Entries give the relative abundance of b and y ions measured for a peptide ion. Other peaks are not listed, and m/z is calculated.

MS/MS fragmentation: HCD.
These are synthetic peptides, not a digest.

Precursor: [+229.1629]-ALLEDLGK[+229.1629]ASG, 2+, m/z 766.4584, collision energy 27
301.207;100 b1
414.291;49 b2
527.375;37 b3
591.366;9 y4
648.388;29 y5
649.908;56 b8(2+)
656.418;28 b4
685.426;54 b9(2+)
728.942;51 b10(2+)
761.472;92 y6
771.445;94 b5
876.499;30 y7
884.529;20 b6
941.551;11 b7
1005.541;32 y8
1118.625;29 y9

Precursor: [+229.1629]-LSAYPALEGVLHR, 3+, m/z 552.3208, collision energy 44
175.119;33 y1
213.135;1 y3(2+)
312.178;11 y2
343.254;17 b1
425.262;13 y3
430.286;44 b2
501.323;96 b3
524.330;4 y4
581.352;40 y5
664.387;100 b4
710.394;31 y6
761.440;6 b5
823.478;20 y7
832.477;22 b6
894.516;13 y8
945.561;1 b7
991.568;7 y9

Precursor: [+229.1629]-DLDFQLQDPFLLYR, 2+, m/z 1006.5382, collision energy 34
175.119;11 y1
338.182;4 y2
345.197;18 b1
451.266;4 y3
458.281;7 b2
564.350;2 y4
573.308;39 b3
720.377;7 b4
808.472;100 y6
848.435;13 b5
923.499;2 y7
961.519;6 b6
1051.557;2 y8
1089.578;4 b7
1164.641;2 y9
1204.605;28 b8
1292.700;1 y10
1439.768;3 y11

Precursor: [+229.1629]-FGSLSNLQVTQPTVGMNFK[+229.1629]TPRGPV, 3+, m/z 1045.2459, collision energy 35
377.239;16 b1
434.260;8 b2
521.292;16 b3
525.314;24 y5
626.362;11 y6
634.376;32 b4
716.900;13 y11(2+)
721.408;29 b5
766.434;8 y12(2+)
835.451;100 b6
865.485;42 y14(2+)
948.535;47 b7
980.038;11 y16(2+)
1076.594;47 b8
1175.662;18 b9
1244.731;13 y9
1276.710;11 b10
1404.768;11 b11
1432.793;29 y11
1531.862;11 y12
1729.962;26 y14

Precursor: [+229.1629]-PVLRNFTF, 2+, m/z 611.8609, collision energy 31
166.086;41 y1
267.134;40 y2
348.242;36 b4(2+)
405.263;33 b5(2+)
426.291;36 b2
478.798;30 b6(2+)
529.321;100 b7(2+)
539.375;40 b3
684.346;13 y5
695.477;9 b4
797.430;26 y6
896.499;29 y7
956.588;9 b6